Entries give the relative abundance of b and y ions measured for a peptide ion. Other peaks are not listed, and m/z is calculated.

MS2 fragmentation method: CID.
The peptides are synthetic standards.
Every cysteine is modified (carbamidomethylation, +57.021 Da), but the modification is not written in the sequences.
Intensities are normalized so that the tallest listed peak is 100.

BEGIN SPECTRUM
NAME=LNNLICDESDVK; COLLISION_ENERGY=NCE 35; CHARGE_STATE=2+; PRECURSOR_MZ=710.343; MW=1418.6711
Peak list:
1) '228.1343': 10 <b2>
2) '246.1812': 7 <y2>
3) '342.1772': 18 <b3>
4) '361.2082': 4 <y3>
5) '448.2402': 10 <y4>
6) '455.2613': 24 <b4>
7) '483.2159': 2 <y8^2>
8) '568.3453': 17 <b5>
9) '577.2828': 14 <y5>
10) '596.7794': 7 <y10^2>
11) '653.8008': 8 <y11^2>
12) '692.3098': 87 <y6>
13) '728.3760': 4 <b6>
14) '843.4029': 7 <b7>
15) '852.3404': 99 <y7>
16) '965.4244': 100 <y8>
17) '972.4455': 6 <b8>
18) '1059.4775': 3 <b9>
19) '1078.5085': 18 <y9>
20) '1174.5045': 15 <b10>
21) '1192.5514': 29 <y10>
22) '1273.5729': 11 <b11>
23) '1306.5944': 1 <y11>
END SPECTRUM

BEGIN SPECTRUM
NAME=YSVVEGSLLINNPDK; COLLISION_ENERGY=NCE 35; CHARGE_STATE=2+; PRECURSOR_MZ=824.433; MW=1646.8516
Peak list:
1) '251.1026': 1 <b2>
2) '262.1397': 2 <y2>
3) '350.1711': 7 <b3>
4) '359.1925': 19 <y3>
5) '407.2269': 1 <y7^2>
6) '449.2395': 11 <b4>
7) '473.2354': 28 <y4>
8) '507.2849': 1 <y9^2>
9) '578.2820': 13 <b5>
10) '587.2784': 81 <y5>
11) '600.3170': 3 <y11^2>
12) '635.3035': 6 <b6>
13) '649.8512': 6 <y12^2>
14) '699.3854': 11 <y13^2>
15) '700.3624': 96 <y6>
16) '722.3356': 6 <b7>
17) '813.4465': 93 <y7>
18) '835.4196': 7 <b8>
19) '926.5306': 24 <y8>
20) '948.5037': 39 <b9>
21) '1013.5626': 27 <y9>
22) '1061.5878': 37 <b10>
23) '1070.5841': 100 <y10>
24) '1175.6306': 23 <b11>
25) '1199.6266': 76 <y11>
26) '1289.6736': 30 <b12>
27) '1298.6951': 38 <y12>
28) '1386.7263': 1 <b13>
29) '1397.7634': 4 <y13>
30) '1484.7955': 1 <y14>
31) '1501.7533': 6 <b14>
END SPECTRUM

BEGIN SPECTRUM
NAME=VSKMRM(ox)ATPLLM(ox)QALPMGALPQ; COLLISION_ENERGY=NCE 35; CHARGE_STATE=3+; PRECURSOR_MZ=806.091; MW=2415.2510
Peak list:
1) '244.1292': 5 <y2>
2) '315.2027': 1 <b3>
3) '357.2133': 1 <y3>
4) '375.1935': 1 <b6^2>
5) '428.2504': 1 <y4>
6) '446.2432': 1 <b4>
7) '461.2359': 1 <b8^2>
8) '485.2718': 1 <y5>
9) '566.3043': 1 <b10^2>
10) '602.3443': 1 <b5>
11) '616.3123': 1 <y6>
12) '622.8463': 1 <b11^2>
13) '696.3640': 1 <b12^2>
14) '713.3651': 2 <y7>
15) '749.3797': 1 <b6>
16) '760.3933': 1 <b13^2>
17) '795.9119': 1 <b14^2>
18) '820.4168': 1 <b7>
19) '826.4492': 1 <y8>
20) '852.4539': 5 <b15^2>
21) '897.4863': 1 <y9>
22) '900.9803': 1 <b16^2>
23) '921.4645': 1 <b8>
24) '966.5005': 2 <b17^2>
25) '986.0148': 1 <y18^2>
26) '995.0112': 1 <b18^2>
27) '1018.5172': 1 <b9>
28) '1025.5448': 1 <y10>
29) '1030.5298': 6 <b19^2>
30) '1051.5350': 1 <y19^2>
31) '1087.0719': 100 <b20^2>
32) '1115.5825': 1 <y20^2>
33) '1131.6013': 1 <b10>
34) '1135.5983': 2 <b21^2>
35) '1172.5802': 1 <y11>
36) '1244.6853': 1 <b11>
37) '1285.6643': 1 <y12>
38) '1391.7207': 1 <b12>
39) '1398.7484': 1 <y13>
40) '1495.8011': 1 <y14>
41) '1519.7793': 1 <b13>
42) '1590.8164': 1 <b14>
43) '1596.8488': 1 <y15>
44) '1703.9005': 1 <b15>
END SPECTRUM

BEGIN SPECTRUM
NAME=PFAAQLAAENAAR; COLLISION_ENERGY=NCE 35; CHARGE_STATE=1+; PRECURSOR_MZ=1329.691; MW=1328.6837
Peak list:
1) '387.2027': 13 <b4>
2) '431.2361': 98 <y4>
3) '515.2612': 58 <b5>
4) '560.2787': 9 <y5>
5) '628.3453': 70 <b6>
6) '631.3158': 26 <y6>
7) '699.3824': 69 <b7>
8) '702.3529': 38 <y7>
9) '770.4196': 65 <b8>
10) '815.4370': 51 <y8>
11) '899.4622': 83 <b9>
12) '943.4955': 29 <y9>
13) '1013.5051': 51 <b10>
14) '1014.5327': 65 <y10>
15) '1084.5422': 100 <b11>
16) '1085.5698': 70 <y11>
17) '1155.5793': 54 <b12>
18) '1232.6382': 31 <y12>
END SPECTRUM

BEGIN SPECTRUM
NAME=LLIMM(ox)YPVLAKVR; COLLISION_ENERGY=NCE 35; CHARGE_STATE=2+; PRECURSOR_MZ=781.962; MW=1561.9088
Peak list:
1) '227.1754': 3 <b2>
2) '274.1874': 4 <y2>
3) '340.2595': 8 <b3>
4) '343.2396': 1 <y6^2>
5) '391.7660': 8 <y7^2>
6) '402.2823': 11 <y3>
7) '471.3000': 3 <b4>
8) '473.2976': 23 <y8^2>
9) '473.3195': 23 <y4>
10) '546.8154': 10 <y9^2>
11) '586.4035': 16 <y5>
12) '612.3356': 68 <y10^2>
13) '618.3353': 9 <b5>
14) '645.3716': 3 <b11^2>
15) '668.8776': 100 <y11^2>
16) '685.4719': 7 <y6>
17) '725.4197': 19 <y12^2>
18) '781.3987': 1 <b6>
19) '878.4514': 1 <b7>
20) '945.5880': 78 <y8>
21) '977.5198': 5 <b8>
22) '1090.6039': 5 <b9>
23) '1092.6234': 38 <y9>
24) '1161.6410': 7 <b10>
25) '1223.6639': 29 <y10>
26) '1289.7360': 3 <b11>
27) '1336.7479': 6 <y11>
28) '1388.8044': 9 <b12>
END SPECTRUM

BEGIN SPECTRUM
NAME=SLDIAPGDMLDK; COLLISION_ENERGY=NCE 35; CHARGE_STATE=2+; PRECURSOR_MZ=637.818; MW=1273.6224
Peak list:
1) '201.1234': 5 <b2>
2) '262.1397': 1 <y2>
3) '316.1503': 19 <b3>
4) '375.2238': 1 <y3>
5) '388.1864': 1 <y7^2>
6) '423.7049': 1 <y8^2>
7) '429.2344': 13 <b4>
8) '500.2715': 45 <b5>
9) '506.2643': 2 <y4>
10) '537.7604': 3 <y10^2>
11) '594.3025': 1 <y11^2>
12) '597.3243': 1 <b6>
13) '621.2913': 1 <y5>
14) '654.3457': 1 <b7>
15) '678.3127': 2 <y6>
16) '769.3727': 1 <b8>
17) '775.3655': 100 <y7>
18) '846.4026': 50 <y8>
19) '900.4131': 1 <b9>
20) '959.4866': 9 <y9>
21) '1013.4972': 1 <b10>
22) '1074.5135': 18 <y10>
23) '1128.5242': 1 <b11>
24) '1187.5977': 1 <y11>
END SPECTRUM

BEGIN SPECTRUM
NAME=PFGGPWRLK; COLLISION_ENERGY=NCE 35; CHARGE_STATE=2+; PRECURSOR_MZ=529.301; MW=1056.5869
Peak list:
1) '245.1284': 18 <b2>
2) '260.1969': 4 <y2>
3) '301.6923': 1 <y4^2>
4) '302.1499': 8 <b3>
5) '350.2187': 2 <y5^2>
6) '359.1714': 9 <b4>
7) '378.7294': 3 <y6^2>
8) '399.7059': 6 <b7^2>
9) '407.2401': 23 <y7^2>
10) '416.2980': 7 <y3>
11) '456.2242': 11 <b5>
12) '456.2480': 11 <b8^2>
13) '480.7743': 44 <y8^2>
14) '602.3773': 3 <y4>
15) '642.3035': 3 <b6>
16) '699.4301': 25 <y5>
17) '756.4515': 15 <y6>
18) '798.4045': 8 <b7>
19) '813.4730': 100 <y7>
20) '911.4886': 13 <b8>
21) '960.5414': 15 <y8>
END SPECTRUM

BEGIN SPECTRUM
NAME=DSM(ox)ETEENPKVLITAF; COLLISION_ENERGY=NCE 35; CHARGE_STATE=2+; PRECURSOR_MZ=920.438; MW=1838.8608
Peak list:
1) '338.1711': 6 <y3>
2) '350.1017': 1 <b3>
3) '451.2551': 3 <y4>
4) '479.1442': 2 <b4>
5) '564.3392': 3 <y5>
6) '566.3240': 1 <y10^2>
7) '580.1919': 3 <b5>
8) '589.2375': 1 <b10^2>
9) '638.7717': 2 <b11^2>
10) '663.4076': 2 <y6>
11) '681.3692': 2 <y12^2>
12) '695.3138': 5 <b12^2>
13) '709.2345': 4 <b6>
14) '745.8905': 2 <y13^2>
15) '751.8558': 15 <b13^2>
16) '791.5026': 2 <y7>
17) '802.3796': 45 <b14^2>
18) '837.8982': 100 <b15^2>
19) '838.2771': 100 <b7>
20) '862.9242': 17 <y15^2>
21) '888.5553': 25 <y8>
22) '952.3200': 12 <b8>
23) '1002.5983': 9 <y9>
24) '1049.3728': 1 <b9>
25) '1131.6409': 6 <y10>
26) '1177.4678': 2 <b10>
27) '1260.6835': 4 <y11>
28) '1276.5361': 8 <b11>
29) '1361.7311': 3 <y12>
30) '1389.6202': 13 <b12>
31) '1490.7737': 1 <y13>
32) '1502.7043': 34 <b13>
33) '1603.7520': 2 <b14>
34) '1674.7891': 1 <b15>
END SPECTRUM